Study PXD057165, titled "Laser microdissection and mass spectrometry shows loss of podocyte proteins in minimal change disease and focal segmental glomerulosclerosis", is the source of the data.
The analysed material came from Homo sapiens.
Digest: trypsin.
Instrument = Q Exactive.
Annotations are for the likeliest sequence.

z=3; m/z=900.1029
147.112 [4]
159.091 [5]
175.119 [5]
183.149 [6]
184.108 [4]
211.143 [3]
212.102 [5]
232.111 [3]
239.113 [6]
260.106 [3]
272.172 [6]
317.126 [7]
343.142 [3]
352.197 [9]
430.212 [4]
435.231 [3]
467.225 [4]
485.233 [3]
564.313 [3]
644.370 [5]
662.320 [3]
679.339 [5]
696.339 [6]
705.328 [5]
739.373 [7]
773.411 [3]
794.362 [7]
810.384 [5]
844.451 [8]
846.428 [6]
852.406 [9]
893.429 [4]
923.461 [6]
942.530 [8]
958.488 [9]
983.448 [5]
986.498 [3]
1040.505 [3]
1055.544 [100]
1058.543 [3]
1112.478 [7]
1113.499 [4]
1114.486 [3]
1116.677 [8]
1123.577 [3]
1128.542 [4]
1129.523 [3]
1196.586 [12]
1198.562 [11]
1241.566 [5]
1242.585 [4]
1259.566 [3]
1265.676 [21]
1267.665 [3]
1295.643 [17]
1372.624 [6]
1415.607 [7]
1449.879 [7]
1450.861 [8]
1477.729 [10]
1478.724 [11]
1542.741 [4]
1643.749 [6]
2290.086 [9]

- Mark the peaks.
  175.119  y1 +R
644.370  y5
773.411  y6 +E
844.451  y7 +A
958.488  y8 +N
1055.544  y9 +P
1265.676  y11 +PI
705.328  b6
852.406  b7 +F
983.448  b8 +M
1112.478  b9 +E
1643.749  b14
1415.607  b12-H2O
183.149  internal PL-CO
184.108  internal PN-CO
211.143  internal PL
212.102  internal PN

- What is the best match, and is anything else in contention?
  DNHPLQFMEFSSPIPNAEELNIR
Match probability: 99%
Close rivals: none close